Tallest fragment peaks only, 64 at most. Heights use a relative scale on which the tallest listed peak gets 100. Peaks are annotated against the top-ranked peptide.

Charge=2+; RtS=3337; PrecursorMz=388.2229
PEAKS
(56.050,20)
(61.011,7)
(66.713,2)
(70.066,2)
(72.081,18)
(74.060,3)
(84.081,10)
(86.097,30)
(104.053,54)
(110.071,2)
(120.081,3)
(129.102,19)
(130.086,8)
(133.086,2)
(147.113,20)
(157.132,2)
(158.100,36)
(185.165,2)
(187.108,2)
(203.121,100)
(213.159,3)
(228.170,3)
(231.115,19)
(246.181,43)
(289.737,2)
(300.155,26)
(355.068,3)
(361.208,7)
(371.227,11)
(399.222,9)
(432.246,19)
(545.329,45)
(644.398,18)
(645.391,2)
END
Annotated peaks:
y1 +K	147.113
y2 +V	246.181
y3 +D	361.208
y4 +A	432.246
y5 +I	545.329
y6 +V	644.398
b2 +MV	231.115
y1-H2O	129.102
y1-NH3	130.086
y2-H2O	228.170
a2	203.121
VI-CO internal	185.165
VI internal	213.159
IAD internal	300.155
VIAD internal	399.222
Imm-V	72.081
Imm-K-NH3	84.081
Imm-L/I	86.097
Imm-M	104.053
Call: MVIADVK
How sure: secure, 99%
Next best: none in contention
Modified residues: none | Molecular formula: C34H62N8O10S | Calculated monoisotopic mass: 774.4310 Da | Share of listed intensity explained: 82% | Bonds covered: 6 of 6 | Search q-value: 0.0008 | Termini: one end was not made by the enzyme | Order not fixed by the main ion series: none

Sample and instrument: Digestion protease: trypsin. The experiment used Q Exactive Plus as its mass spectrometer.